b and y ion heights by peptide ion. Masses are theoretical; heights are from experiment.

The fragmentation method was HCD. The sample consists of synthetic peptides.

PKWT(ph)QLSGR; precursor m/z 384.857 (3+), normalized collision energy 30
319.172  100 = y3
432.257  45 = y4
175.119  42 = y1
226.155  19 = b2
232.140  16 = y2
412.234  9 = b3
560.315  9 = y5

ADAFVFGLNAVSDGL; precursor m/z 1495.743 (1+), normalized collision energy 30
1006.499  100 = b10
504.245  90 = b5
405.177  81 = b4
708.335  49 = b7
258.108  43 = b3
821.419  38 = b8
651.314  31 = b6
935.462  27 = b9
490.251  20 = y5
391.182  16 = y4
992.505  12 = y10
189.123  9 = y2
675.331  7 = y7
1105.568  7 = b11
187.071  6 = b2
845.436  4 = y9

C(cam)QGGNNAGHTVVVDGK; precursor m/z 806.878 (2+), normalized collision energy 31
204.134  100 = y2
319.161  96 = y3
418.230  72 = y4
517.298  66 = y5
1324.660  62 = y14
911.495  53 = y9
289.096  52 = b2
1195.527  36 = b12
982.532  31 = y10
717.414  29 = y7
1294.596  26 = b13
346.118  23 = b3
616.366  23 = y6
854.473  19 = y8
997.390  18 = b10
1409.623  18 = b14
662.834  17 = y14^2
896.343  17 = b9
147.113  15 = y1
1267.639  13 = y13
403.139  8 = b4
702.262  6 = b7
1210.617  6 = y12
499.199  5 = b10^2
705.315  5 = b14^2

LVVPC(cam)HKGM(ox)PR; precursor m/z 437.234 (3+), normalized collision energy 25
549.271  100 = y9^2
499.737  89 = y8^2
213.160  30 = b2
598.805  17 = y10^2
451.210  7 = y7^2
476.229  6 = y4
741.382  5 = y6
604.324  4 = y5
371.195  3 = y6^2
175.119  2 = y1
312.228  2 = b3
419.207  2 = y3
901.413  2 = y7
998.466  2 = y8
272.172  1 = y2

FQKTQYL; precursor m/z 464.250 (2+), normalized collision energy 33
652.366  100 = y5
132.102  87 = y1
276.134  70 = b2
295.165  58 = y2
633.336  40 = b5
780.425  22 = y6
505.277  20 = b4
796.399  14 = b6
404.229  10 = b3
524.271  7 = y4
423.224  6 = y3
317.171  3 = b5^2

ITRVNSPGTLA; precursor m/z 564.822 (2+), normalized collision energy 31
926.505  100 = b9
671.383  49 = b6
203.139  35 = y2
825.458  24 = b8
463.756  22 = b9^2
584.352  16 = b5
458.261  14 = y5
215.139  10 = b2
413.233  6 = b8^2
520.298  6 = b10^2
336.195  5 = b6^2
371.240  5 = b3
470.309  4 = b4
508.280  4 = y10^2
1015.553  4 = y10
304.187  3 = y3

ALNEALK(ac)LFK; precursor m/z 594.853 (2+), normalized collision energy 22
502.792  100 = y8^2
1004.578  99 = y8
761.492  81 = y6
690.455  67 = y5
577.371  59 = y4
185.128  48 = b2
294.181  43 = y2
407.265  40 = y3
890.535  40 = y7
147.113  37 = y1
428.214  32 = b4
499.251  31 = b5
895.525  30 = b8
1042.593  26 = b9
299.171  23 = b3
782.441  21 = b7
612.335  20 = b6
559.334  15 = y9^2

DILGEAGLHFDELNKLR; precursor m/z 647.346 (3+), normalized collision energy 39
1034.563  100 = y8
586.315  62 = y9^2
887.495  56 = y7
229.118  53 = b2
1171.622  53 = y9
799.918  49 = y14^2
175.119  47 = y1
856.460  33 = y15^2
706.886  31 = y12^2
772.468  31 = y6
643.425  18 = y5
671.367  16 = y11^2
771.407  16 = y13^2
530.341  9 = y4
1341.727  9 = y11
288.203  4 = y2
416.298  4 = y3
642.857  2 = y10^2
1284.706  2 = y10

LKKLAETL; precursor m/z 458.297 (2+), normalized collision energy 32
233.150  100 = y2
674.408  96 = y6
132.102  83 = y1
802.503  66 = y7
784.493  48 = b7
683.445  38 = b6
392.750  30 = b7^2
242.186  28 = b2
401.755  22 = y7^2
483.365  19 = b4
370.281  15 = b3
554.402  15 = b5
342.226  8 = b6^2
546.313  5 = y5
362.192  4 = y3
433.229  2 = y4